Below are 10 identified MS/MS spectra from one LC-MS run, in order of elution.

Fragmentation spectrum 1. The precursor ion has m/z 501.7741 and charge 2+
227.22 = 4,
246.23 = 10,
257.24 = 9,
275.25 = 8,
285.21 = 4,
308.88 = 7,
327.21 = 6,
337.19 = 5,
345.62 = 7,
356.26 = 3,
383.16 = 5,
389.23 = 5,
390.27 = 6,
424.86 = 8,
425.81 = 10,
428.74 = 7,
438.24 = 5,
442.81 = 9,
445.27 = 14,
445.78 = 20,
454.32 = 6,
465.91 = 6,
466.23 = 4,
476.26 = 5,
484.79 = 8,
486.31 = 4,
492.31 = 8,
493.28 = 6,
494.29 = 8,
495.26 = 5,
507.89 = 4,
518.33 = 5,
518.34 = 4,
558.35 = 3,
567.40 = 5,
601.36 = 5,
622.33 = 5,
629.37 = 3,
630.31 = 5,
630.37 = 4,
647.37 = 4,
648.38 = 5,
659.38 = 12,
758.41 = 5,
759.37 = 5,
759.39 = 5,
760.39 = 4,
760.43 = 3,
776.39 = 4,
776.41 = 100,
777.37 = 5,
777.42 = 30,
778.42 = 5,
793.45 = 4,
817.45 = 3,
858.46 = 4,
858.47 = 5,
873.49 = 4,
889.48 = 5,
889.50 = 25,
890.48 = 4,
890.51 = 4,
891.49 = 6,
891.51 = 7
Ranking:
1. LIEEQDKK - probable
Formula: C43H75N11O16 | Mass error: -5.7 ppm | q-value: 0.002 | From protein: Imitation switch two complex protein 1 (ITC1, P53125) | Organism: Saccharomyces cerevisiae | Order not shown by the fragments: none
Matched peaks:
- y6, 776.41
- y7, 889.50
- y7^2, 445.27
- y2-H2O, 257.24
- y2, 275.25
- y3, 390.27
- y6 13C, 777.37
- y6-NH3, 759.39
- y4, 518.33
- y6-H2O, 758.41
- y5-NH3, 630.31
- y7 13C, 890.48
- y5, 647.37
- b2, 227.22
- y5-H2O, 629.37
- b3, 356.26

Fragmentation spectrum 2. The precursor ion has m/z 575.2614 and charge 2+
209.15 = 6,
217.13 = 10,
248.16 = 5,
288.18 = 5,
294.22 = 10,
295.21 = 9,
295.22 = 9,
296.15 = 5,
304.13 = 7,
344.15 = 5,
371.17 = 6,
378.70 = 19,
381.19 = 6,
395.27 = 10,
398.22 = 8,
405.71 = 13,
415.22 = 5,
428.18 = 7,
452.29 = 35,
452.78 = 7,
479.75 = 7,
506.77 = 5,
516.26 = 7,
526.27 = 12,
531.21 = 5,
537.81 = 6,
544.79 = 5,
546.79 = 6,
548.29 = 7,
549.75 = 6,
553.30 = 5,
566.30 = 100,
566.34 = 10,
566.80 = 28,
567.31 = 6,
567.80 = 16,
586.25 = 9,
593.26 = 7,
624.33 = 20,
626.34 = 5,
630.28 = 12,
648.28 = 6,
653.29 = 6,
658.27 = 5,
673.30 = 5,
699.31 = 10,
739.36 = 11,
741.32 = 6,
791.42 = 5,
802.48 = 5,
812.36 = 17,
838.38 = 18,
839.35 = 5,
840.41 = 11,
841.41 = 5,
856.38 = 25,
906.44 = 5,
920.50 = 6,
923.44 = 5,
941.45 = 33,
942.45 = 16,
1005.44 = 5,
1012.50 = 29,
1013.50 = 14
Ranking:
1. HATTDGDGTFK - secure
Formula: C48H72N14O19 | Mass error: -1.4 ppm | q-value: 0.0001 | From protein: Monopolar spindle protein 2 (MPS2, P53159) | Organism: Saccharomyces cerevisiae | Order not shown by the fragments: G6-D7, F10-K11
Matched peaks:
- precursor-H2O^2, 566.30
- y4, 452.29
- y9, 941.45
- y10, 1012.50
- b9, 856.38
- y6, 624.33
- b9-H2O, 838.38
- y9 13C, 942.45
- y10 13C, 1013.50
- b5, 526.27
- y8, 840.41
- y7, 739.36
- y3, 395.27
- y2, 294.22
- b2, 209.15
- b9-H2O 13C, 839.35
- y8 13C, 841.41
- y9-H2O, 923.44
- y10^2, 506.77

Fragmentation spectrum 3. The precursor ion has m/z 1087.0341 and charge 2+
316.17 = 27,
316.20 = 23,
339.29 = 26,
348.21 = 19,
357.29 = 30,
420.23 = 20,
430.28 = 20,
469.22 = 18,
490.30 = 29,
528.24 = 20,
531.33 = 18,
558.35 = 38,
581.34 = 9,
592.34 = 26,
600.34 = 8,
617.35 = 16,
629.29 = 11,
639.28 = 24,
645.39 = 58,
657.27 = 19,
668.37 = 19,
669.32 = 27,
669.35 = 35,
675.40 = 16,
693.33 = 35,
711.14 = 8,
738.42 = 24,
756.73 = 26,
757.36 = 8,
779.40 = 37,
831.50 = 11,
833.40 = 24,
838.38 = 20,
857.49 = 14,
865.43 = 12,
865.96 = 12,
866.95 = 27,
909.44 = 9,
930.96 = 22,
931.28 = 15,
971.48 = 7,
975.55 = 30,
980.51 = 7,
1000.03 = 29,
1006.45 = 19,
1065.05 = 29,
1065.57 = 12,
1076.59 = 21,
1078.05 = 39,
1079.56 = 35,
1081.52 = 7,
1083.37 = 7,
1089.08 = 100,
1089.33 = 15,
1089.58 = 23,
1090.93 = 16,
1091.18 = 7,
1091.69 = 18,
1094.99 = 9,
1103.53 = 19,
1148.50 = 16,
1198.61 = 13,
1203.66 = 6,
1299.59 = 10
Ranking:
1. TIVESSSEHEVTTQSSNPIK - probable
Formula: C90H149N25O37 | Mass error: -0.4 ppm | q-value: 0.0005 | From protein: GPI transamidase component GAA1 (GAA1, P39012) | Organism: Saccharomyces cerevisiae | Order not shown by the fragments: T1-E4, S7-E8, E10-V11, T13-Q14, S16-N17, P18-K20
Matched peaks:
- y6, 645.39
- precursor-H2O^2, 1078.05
- y5, 558.35
- y3, 357.29
- y9, 975.55
- y3-H2O, 339.29
- b8, 833.40
- b6, 617.35
- y8-NH3, 857.49
- b11, 1198.61
- y16^2, 865.96
- b12, 1299.59
- b10-H2O, 1081.52
- y11, 1203.66

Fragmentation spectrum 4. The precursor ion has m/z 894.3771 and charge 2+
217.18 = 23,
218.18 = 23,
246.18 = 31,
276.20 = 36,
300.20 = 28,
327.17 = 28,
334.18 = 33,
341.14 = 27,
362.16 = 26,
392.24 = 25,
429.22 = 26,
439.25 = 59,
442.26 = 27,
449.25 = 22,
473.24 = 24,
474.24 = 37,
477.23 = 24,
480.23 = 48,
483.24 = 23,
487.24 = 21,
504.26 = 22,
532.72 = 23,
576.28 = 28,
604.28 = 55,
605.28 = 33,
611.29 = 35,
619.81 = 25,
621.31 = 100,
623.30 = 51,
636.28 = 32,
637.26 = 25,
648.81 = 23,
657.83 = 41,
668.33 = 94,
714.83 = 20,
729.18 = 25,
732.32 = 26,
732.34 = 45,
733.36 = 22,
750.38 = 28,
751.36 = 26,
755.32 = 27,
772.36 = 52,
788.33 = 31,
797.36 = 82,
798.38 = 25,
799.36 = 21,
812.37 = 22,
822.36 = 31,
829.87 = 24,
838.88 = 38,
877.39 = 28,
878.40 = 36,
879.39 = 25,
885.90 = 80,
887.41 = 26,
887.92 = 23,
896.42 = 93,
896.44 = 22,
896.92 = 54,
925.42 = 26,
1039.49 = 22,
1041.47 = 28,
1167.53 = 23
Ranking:
1. IMDNFQNQEGGDYEK - secure
Formula: C75H110N20O29S | Mass error: -4.0 ppm | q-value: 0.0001 | From protein: Glutathione hydrolase proenzyme (ECM38, Q05902) | Organism: Saccharomyces cerevisiae | Order not shown by the fragments: I1-M2, G11-D12, E14-K15
Matched peaks:
- b5, 621.31
- y6, 668.33
- y7, 797.36
- y3, 439.25
- b5-NH3, 604.28
- y13^2, 772.36
- b6-NH3, 732.34
- y11^2, 657.83
- b4, 474.24
- y2, 276.20
- y5, 611.29
- y8, 925.42
- y7 13C, 798.38
- a2, 217.18
- y10, 1167.53
- b6-NH3 13C, 733.36
- y9, 1039.49
- y12^2, 714.83

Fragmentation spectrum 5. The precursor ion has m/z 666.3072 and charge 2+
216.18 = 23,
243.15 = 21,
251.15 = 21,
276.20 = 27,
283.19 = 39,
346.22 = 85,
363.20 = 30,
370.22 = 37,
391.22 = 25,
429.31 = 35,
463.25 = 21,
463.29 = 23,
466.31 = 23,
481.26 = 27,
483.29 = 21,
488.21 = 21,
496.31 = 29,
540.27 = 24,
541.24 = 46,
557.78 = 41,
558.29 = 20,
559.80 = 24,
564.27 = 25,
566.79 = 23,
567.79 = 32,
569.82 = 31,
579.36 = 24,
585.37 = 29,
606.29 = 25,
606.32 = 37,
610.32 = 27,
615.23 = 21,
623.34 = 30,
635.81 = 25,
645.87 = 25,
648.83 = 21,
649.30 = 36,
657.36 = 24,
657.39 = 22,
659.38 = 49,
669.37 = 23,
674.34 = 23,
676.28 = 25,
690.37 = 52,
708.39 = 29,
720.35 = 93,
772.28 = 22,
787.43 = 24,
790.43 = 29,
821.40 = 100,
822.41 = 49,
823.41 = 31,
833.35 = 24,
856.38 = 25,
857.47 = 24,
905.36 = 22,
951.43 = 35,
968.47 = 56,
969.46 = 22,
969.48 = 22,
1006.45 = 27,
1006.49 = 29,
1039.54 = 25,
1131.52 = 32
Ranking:
1. LSYFTNTNDEK - secure
Formula: C58H86N14O22 | Mass error: -3.2 ppm | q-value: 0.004 | From protein: BEM1-interacting protein 1 (BOI1, P38041) | Organism: Saccharomyces cerevisiae | Order not shown by the fragments: L1-S2, T7-N8, E10-K11
Matched peaks:
- y7, 821.40
- y6, 720.35
- b3-H2O, 346.22
- y8, 968.47
- y7 13C, 822.41
- y5, 606.32
- y9, 1131.52
- b6-H2O, 708.39
- y2, 276.20
- b9-NH3, 1039.54
- y3, 391.22
- precursor-H2O^2, 657.36
- y8 13C, 969.46
- a4, 483.29
- y4-NH3, 488.21

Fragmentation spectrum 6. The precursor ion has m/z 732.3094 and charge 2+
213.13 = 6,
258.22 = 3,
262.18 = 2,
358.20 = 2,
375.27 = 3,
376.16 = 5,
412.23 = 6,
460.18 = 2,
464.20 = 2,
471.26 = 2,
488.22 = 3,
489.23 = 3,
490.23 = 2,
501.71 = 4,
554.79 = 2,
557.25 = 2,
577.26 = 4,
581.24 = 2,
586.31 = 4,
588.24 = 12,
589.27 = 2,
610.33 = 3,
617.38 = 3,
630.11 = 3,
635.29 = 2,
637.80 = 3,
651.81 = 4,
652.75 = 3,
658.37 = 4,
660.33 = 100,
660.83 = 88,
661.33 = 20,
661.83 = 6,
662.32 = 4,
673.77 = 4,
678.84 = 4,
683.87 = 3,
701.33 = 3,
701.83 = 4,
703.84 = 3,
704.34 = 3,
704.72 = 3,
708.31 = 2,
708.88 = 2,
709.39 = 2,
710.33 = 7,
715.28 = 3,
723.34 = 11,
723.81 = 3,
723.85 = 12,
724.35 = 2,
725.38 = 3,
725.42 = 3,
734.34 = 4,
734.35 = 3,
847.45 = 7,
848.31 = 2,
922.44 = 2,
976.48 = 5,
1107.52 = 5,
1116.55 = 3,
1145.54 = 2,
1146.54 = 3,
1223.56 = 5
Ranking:
1. GSPDMEDDELLDK - secure
Formula: C59H94N14O27S | Mass error: -6.2 ppm | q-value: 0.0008 | From protein: Vacuolar protein sorting-associated protein 16 (VPS16, Q03308) | Organism: Saccharomyces cerevisiae | Order not shown by the fragments: P3-D4, E6-D8, E9-L10, D12-K13
Matched peaks:
- y11^2, 660.33
- precursor-H2O^2, 723.34
- y9, 1107.52
- y12^2, 703.84
- y3, 375.27
- b5, 488.22
- y5, 617.38
- a5, 460.18
- y2, 262.18

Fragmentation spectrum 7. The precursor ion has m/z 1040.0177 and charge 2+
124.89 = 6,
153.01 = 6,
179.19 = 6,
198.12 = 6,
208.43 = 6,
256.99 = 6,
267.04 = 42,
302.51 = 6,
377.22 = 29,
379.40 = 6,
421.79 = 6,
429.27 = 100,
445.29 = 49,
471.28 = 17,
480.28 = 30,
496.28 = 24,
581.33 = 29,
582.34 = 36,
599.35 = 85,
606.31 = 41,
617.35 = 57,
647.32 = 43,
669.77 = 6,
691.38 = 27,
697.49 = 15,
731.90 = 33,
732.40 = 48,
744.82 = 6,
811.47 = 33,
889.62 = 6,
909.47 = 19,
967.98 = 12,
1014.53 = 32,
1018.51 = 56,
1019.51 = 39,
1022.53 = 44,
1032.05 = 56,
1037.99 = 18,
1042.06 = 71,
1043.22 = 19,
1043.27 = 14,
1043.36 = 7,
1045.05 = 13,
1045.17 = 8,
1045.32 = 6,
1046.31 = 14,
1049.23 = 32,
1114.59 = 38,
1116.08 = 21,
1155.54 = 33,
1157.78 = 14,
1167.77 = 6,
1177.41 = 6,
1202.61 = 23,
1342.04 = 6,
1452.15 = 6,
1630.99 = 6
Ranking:
1. DILSSTPPLHPSEVTEDNK - probable
Formula: C89H143N23O34 | Mass error: +2.0 ppm | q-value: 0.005 | From protein: Vacuolar protein sorting-associated protein 62 (VPS62, P53285) | Organism: Saccharomyces cerevisiae | Order not shown by the fragments: D1-S4, S5-T6, P11-V14, T15-K19
Matched peaks:
- b4, 429.27
- b6-H2O, 599.35
- b6, 617.35
- y9, 1018.51
- y5, 606.31
- y9 13C, 1019.51
- y13^2, 731.90
- b8, 811.47
- y10, 1155.54

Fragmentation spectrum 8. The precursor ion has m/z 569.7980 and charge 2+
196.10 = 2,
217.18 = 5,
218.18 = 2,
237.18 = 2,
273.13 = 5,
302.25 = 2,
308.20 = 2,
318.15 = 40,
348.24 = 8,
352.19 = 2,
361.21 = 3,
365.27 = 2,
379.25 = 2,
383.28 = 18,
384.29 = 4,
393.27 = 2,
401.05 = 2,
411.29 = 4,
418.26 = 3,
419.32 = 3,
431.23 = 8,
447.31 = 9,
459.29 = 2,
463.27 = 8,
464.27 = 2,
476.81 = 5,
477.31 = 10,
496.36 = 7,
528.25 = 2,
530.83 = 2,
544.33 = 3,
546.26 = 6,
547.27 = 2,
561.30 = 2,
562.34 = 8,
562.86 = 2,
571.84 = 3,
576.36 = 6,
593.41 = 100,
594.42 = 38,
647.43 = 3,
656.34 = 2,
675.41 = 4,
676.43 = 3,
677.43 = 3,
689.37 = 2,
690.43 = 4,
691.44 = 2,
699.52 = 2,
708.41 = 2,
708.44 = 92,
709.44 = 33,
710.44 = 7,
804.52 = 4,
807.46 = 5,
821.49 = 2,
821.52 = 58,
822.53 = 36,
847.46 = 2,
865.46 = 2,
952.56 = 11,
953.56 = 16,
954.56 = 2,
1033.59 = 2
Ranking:
1. DAMIDPLHVK - secure
Formula: C50H83N13O15S | Mass error: -3.3 ppm | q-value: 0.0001 | From protein: Vacuolar membrane-associated protein IML1 (IML1, P47170) | Organism: Saccharomyces cerevisiae | Order not shown by the fragments: D1-A2, V9-K10
Matched peaks:
- y5, 593.41
- y6, 708.44
- y7, 821.52
- b3, 318.15
- y5 13C, 594.42
- y7 13C, 822.53
- y6 13C, 709.44
- y3, 383.28
- y8, 952.56
- b8^2, 447.31
- b4, 431.23
- y4, 496.36
- y5-NH3, 576.36
- b5, 546.26
- y8^2, 476.81
- y3 13C, 384.29
- y6-H2O, 690.43
- y7-NH3, 804.52
- y7^2, 411.29
- b5-H2O, 528.25
- a8, 865.46
- y3-H2O, 365.27
- b5 13C, 547.27

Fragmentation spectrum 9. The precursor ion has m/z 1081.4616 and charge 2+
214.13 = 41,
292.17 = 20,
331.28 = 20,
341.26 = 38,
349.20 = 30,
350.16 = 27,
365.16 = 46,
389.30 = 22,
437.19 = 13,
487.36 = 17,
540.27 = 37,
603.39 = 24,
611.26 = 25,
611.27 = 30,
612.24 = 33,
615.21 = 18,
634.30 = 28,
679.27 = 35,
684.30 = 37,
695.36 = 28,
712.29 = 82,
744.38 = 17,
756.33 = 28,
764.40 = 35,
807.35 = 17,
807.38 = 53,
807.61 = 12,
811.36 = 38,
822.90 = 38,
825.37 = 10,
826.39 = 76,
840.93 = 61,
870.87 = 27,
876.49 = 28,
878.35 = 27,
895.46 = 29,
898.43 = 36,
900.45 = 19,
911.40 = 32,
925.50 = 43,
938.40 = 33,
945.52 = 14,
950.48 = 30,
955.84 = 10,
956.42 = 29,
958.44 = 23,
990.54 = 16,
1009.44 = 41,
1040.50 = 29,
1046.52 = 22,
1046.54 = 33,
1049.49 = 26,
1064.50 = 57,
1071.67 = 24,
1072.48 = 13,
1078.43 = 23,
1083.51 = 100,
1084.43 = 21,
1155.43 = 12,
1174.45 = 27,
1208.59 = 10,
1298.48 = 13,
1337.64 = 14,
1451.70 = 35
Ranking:
1. DM[Oxidation]GYQTLMC[Carbamidomethyl]GDGTNDVGALK - probable
Formula: C87H140N24O34S3 | Mass error: -1.8 ppm | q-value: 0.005 | From protein: Endoplasmic reticulum transmembrane helix translocase (SPF1, P39986) | Organism: Saccharomyces cerevisiae | Order not shown by the fragments: D1-M2, G3-Q5, G10-D15, V16-G17, A18-K20
Matched peaks:
- b6, 712.29
- b7-H2O, 807.38
- a6, 684.30
- y11, 1046.54
- b8-H2O, 938.40
- b5, 611.27
- y18^2, 950.48
- b8, 956.42
- b6-NH3, 695.36
- a3, 292.17
- y3, 331.28
- y5, 487.36
- y13, 1337.64
- b10-H2O, 1155.43
- b7, 825.37

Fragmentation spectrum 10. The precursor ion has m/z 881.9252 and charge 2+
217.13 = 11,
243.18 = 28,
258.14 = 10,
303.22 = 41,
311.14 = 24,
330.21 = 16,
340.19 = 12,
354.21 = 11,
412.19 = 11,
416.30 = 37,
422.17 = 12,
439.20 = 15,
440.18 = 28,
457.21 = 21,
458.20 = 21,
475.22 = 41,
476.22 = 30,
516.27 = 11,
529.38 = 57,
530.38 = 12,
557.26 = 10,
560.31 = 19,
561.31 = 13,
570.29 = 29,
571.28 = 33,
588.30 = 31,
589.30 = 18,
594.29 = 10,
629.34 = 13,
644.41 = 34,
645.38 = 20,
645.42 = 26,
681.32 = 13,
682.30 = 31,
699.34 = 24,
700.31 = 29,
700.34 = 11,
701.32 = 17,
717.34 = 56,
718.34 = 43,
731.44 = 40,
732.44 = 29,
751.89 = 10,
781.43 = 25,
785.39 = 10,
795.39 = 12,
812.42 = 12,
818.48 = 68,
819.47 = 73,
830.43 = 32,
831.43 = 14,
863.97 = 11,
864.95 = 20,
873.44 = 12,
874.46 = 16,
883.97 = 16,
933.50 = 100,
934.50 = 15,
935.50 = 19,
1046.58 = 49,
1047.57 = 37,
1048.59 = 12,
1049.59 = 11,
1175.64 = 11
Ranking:
1. SNGSELELDSSDLLQR - secure
Formula: C71H119N21O31 | Mass error: -1.3 ppm | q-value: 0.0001 | From protein: Protein transport protein DSL1 (DSL1, P53847) | Organism: Saccharomyces cerevisiae | Order not shown by the fragments: S1-N2, G3-E5, Q15-R16
Matched peaks:
- y8, 933.50
- y7, 818.48
- y4, 529.38
- b7, 717.34
- y9, 1046.58
- b5, 475.22
- y2, 303.22
- y6, 731.44
- y9 13C, 1047.57
- y3, 416.30
- y5, 644.41
- b6-NH3, 571.28
- b8, 830.43
- b6, 588.30
- b6-H2O, 570.29
- b7-NH3, 700.31
- y14^2, 781.43
- b7-H2O, 699.34
- b5-H2O, 457.21
- a6, 560.31
- y8 13C, 934.50
- b8 13C, 831.43
- b8-H2O, 812.42
- y4 13C, 530.38
- y10, 1175.64

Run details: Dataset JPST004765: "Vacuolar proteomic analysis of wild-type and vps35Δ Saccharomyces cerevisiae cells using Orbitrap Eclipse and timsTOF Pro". Sample source (organism): Saccharomyces cerevisiae. Label-free proteomics of vacuoles isolated from wild-type and vps35Δ (retromer-deficient) Saccharomyces cerevisiae BY4741 cells harvested at stationary phase. The aim is to identify retromer cargoes that accumulate on vacuoles when retromer fails and that promote vacuolar membrane curvature linked to lipid droplet degradation. Conditions of this sample: strain: BY4741; material: isolated vacuoles; genotype: vps35 deletion; time: stationary phase. Digested with trypsin. Fragment tolerance: 0.5 m/z.